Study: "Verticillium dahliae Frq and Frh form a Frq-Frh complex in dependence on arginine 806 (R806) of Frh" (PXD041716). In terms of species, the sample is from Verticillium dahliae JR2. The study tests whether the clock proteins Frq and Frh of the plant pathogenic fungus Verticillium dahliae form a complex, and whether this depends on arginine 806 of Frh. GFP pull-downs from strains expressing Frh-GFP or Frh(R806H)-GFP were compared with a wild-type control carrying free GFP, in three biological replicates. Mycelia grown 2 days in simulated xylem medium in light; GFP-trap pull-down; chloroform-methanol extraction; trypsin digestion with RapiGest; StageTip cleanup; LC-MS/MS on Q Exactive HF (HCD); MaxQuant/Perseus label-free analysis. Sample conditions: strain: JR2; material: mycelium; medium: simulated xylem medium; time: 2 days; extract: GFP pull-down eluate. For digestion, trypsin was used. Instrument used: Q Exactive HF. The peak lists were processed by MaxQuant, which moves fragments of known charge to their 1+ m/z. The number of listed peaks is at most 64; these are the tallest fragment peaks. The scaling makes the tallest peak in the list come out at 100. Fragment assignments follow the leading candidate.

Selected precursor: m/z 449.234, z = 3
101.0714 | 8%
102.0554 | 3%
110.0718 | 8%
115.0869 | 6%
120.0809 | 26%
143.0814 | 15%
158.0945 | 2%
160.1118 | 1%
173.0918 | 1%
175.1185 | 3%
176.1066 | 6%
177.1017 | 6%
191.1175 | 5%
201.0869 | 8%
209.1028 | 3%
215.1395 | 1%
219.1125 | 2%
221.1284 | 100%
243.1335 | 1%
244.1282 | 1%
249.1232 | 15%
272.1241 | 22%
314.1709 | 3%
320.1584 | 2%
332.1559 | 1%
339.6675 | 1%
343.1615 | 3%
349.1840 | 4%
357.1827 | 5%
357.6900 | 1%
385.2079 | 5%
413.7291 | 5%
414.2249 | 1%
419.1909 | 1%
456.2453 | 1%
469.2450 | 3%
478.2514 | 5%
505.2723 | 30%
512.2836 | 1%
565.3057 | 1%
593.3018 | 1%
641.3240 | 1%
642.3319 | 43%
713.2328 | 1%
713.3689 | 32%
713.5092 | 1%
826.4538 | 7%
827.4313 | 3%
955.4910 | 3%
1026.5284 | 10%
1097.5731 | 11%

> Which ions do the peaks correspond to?
y1+ +R at 175.1185; y3+ +SS at 349.1840; y5+ +GV at 505.2723; y6+ +H at 642.3319; y7+ +A at 713.3689; y7++ at 357.1827; y8+ +I at 826.4538; y8++ at 413.7291; y9+ +E at 955.4910; y9++ at 478.2514; y10+ +A at 1026.5284; y11+ +A at 1097.5731; b2+ +TF at 249.1232; b3+ +A at 320.1584; y1-NH3+ at 158.0945; y3-NH3+ at 332.1559; y9-H2O++ at 469.2450; a2+ at 221.1284; internal AA-CO at 115.0869; internal AA at 143.0814; internal AE-CO at 173.0918; internal FA-CO at 191.1175; internal AE at 201.0869; internal AH at 209.1028; internal EI-CO at 215.1395; internal FA at 219.1125; internal EI at 243.1335; internal GVS at 244.1282; internal AAE at 272.1241; internal AEI at 314.1709; internal AAEI at 385.2079; internal FAAE at 419.1909; E immonium at 102.0554; H immonium at 110.0718; F immonium at 120.0809

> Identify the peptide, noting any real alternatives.
- TFAAEIAHGVSSR (very high, 99%)

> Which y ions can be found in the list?
y1, y3, y5, y6, y7, y8, y9, y10 and y11.

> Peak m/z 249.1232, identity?
The annotation at m/z 249.1232 is b2+, which stands for the first 2 residues (TF), charge 1+.

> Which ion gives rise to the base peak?
For m/z 221.1284, the assignment is a2+: the first 2 residues (TF), charge 1+, minus CO.

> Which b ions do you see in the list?
b2 and b3.